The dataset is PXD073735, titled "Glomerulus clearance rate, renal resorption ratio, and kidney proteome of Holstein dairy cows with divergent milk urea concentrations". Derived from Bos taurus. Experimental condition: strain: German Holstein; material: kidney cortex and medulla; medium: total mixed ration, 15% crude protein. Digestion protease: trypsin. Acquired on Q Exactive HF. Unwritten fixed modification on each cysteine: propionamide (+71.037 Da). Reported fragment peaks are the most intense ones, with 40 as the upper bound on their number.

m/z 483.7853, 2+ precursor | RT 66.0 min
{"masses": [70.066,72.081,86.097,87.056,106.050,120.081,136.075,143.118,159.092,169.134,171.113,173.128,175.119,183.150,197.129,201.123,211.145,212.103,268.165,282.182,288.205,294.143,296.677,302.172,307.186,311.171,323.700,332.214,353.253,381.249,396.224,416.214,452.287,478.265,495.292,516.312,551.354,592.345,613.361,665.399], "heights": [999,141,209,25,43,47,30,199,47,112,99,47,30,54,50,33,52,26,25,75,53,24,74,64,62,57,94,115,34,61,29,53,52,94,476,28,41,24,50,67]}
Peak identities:
y1+ 106.050
y3+ 302.172
y4+ 416.214
b2+ 171.113
b3+ 268.165
b4+ 381.249
b5+ 452.287
b6+ 551.354
b7+ 665.399
a2+ 143.118
a4+ 353.253
int. PV-CO 169.134
int. LP-CO 183.150
int. PV 197.129
int. LP 211.145
int. NP 212.103
int. PLA 282.182
int. VNP 311.171
int. PLAVN 495.292
int. PLAVNP 592.345
Imm-P 70.066
Imm-V 72.081
Imm-L/I 86.097
Imm-N 87.056
First choice: GLPLAVNPVS
Conf.: confident
Mods: none
Elemental formula: C44H75N11O13
Error: +1.5 ppm
Bonds covered: 7 of 9
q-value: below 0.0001